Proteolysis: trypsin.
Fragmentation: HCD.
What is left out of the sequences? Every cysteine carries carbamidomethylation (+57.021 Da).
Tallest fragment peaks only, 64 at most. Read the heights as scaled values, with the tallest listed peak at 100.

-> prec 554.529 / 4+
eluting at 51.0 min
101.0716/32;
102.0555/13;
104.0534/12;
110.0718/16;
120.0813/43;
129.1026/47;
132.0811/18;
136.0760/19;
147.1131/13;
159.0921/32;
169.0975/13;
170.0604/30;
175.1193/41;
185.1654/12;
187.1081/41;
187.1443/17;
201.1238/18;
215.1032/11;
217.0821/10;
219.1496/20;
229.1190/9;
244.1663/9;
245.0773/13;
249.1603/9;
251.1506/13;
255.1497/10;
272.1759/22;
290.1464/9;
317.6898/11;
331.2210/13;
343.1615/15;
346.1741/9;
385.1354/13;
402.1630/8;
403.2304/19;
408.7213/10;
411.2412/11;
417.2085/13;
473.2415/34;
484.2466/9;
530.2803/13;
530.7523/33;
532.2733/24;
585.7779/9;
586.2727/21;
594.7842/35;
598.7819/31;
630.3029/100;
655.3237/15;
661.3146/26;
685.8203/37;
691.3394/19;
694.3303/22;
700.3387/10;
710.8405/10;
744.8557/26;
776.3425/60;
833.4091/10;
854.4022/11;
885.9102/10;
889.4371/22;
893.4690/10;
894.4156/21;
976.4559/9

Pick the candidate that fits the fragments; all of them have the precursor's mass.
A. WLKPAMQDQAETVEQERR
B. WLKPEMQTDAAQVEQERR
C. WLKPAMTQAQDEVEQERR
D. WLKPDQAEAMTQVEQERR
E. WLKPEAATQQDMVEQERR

Final answer: C, WLKPAMTQAQDEVEQERR.

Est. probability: 0.99
Annotation:
175.12 → y1
331.22 → y2
408.72 → y6++
473.24 → y7++
530.75 → y8++
594.78 → y9++
630.30 → y10++
694.33 → y11++
744.86 → y12++
894.42 → y15++
700.34 → b12++
585.78 → y9-H2O++
586.27 → y9-NH3++
685.82 → y11-NH3++
885.91 → y15-NH3++
411.24 → b3-NH3
691.34 → b12-H2O++
272.18 → a2
101.07 → Q immonium
102.06 → E immonium
104.05 → M immonium
159.09 → W immonium